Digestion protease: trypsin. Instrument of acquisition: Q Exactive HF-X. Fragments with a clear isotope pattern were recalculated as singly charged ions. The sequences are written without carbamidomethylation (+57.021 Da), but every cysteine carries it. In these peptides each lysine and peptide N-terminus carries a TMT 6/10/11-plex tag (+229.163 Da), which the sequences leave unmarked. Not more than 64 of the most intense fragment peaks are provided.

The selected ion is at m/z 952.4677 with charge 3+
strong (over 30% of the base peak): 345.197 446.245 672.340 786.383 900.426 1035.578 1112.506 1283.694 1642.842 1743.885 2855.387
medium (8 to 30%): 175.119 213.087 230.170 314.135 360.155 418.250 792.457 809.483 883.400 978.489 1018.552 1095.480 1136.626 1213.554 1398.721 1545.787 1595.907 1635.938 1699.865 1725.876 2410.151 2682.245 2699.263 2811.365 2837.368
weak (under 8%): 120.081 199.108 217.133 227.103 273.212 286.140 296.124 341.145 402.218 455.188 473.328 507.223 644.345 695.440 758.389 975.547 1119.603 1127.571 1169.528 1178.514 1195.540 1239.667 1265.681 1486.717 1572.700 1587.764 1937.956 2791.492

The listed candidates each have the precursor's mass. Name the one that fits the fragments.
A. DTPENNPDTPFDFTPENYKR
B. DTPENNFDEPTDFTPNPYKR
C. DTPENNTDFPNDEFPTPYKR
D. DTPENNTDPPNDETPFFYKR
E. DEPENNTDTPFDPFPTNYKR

Selected: A, DTPENNPDTPFDFTPENYKR.

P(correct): 99%
Peak annotations:
120.081 → immonium F
175.119 → y1
199.108 → TP internal
213.087 → PD internal
227.103 → PE internal
230.170 → intact tag
296.124 → PDT-H2O internal
314.135 → PDT internal
341.145 → PEN internal
345.197 → b1
360.155 → PFD internal
418.250 → a2
446.245 → b2
455.188 → PENN internal
507.223 → PFDF internal
644.345 → a4
672.340 → b4
695.440 → y3
758.389 → a5
786.383 → b5
792.457 → y4-NH3
809.483 → y4
883.400 → b6-NH3
900.426 → b6
978.489 → y14^2+
1018.552 → y6-NH3
1035.578 → y6
1095.480 → b8-NH3
1112.506 → b8
1119.603 → y7-NH3
1136.626 → y7
1195.540 → b9-H2O
1213.554 → b9
1265.681 → y8-H2O
1283.694 → y8
1398.721 → y9
1545.787 → y10
1572.700 → b12
1642.842 → y11
1725.876 → y12-H2O
1743.885 → y12
1937.956 → y14-H2O
2410.151 → y18
2855.387 → prec